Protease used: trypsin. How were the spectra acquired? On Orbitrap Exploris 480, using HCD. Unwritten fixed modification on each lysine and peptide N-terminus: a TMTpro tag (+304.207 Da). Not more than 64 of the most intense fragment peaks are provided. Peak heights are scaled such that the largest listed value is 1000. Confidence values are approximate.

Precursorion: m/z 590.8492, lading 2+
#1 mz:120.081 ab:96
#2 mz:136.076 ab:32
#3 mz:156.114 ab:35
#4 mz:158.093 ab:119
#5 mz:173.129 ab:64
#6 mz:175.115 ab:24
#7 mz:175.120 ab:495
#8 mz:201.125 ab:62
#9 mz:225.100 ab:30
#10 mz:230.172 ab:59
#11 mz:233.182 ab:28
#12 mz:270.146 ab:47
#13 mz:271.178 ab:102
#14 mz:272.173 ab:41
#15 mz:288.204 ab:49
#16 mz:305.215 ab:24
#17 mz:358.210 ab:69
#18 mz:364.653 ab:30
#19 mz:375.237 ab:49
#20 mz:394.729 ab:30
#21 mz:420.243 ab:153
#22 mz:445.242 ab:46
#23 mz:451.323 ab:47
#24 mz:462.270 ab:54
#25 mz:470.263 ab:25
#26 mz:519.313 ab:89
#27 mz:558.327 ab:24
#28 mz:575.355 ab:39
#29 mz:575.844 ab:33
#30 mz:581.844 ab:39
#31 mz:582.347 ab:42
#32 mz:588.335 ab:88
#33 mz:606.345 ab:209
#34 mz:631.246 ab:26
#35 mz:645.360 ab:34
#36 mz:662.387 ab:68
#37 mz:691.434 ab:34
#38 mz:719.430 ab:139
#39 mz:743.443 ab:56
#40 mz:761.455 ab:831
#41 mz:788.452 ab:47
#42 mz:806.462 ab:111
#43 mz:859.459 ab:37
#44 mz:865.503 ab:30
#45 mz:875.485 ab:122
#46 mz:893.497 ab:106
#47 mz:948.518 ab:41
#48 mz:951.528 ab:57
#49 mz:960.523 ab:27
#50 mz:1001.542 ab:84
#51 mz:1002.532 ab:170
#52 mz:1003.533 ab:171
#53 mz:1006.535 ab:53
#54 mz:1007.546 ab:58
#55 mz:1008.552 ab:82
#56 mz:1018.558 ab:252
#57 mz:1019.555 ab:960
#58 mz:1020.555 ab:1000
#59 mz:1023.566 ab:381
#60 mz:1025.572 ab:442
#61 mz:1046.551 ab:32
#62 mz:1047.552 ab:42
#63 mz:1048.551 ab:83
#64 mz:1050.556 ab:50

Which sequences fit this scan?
{"DVSLSSLR": "99%"}

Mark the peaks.
158.093 (y(1)-NH3), 175.120 (y(1)), 271.178 (y(2)-NH3), 288.204 (y(2)), 305.215 (cleaved tag), 358.210 (y(3)-NH3), 375.237 (y(3)), 420.243 (b(1)), 445.242 (y(4)-NH3), 462.270 (y(4)), 519.313 (b(2)), 558.327 (y(5)-NH3), 575.355 (y(5)), 581.844 (parent-H2O²⁺), 582.347 (parent-H2O²⁺ iso1), 588.335 (b(3)-H2O), 606.345 (b(3)), 645.360 (y(6)-NH3), 662.387 (y(6)), 691.434 (a(4)), 719.430 (b(4)), 743.443 (y(7)-H2O), 761.455 (y(7)), 788.452 (b(5)-H2O), 806.462 (b(5)), 865.503 (a(6)), 875.485 (b(6)-H2O), 893.497 (b(6))

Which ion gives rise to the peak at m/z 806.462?
mz=806.462; ion=b(5); description=the first 5 residues (DVSLS), charge 1+

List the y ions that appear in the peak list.
y1, y2, y3, y4, y5, y6 and y7.

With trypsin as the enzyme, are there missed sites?
None.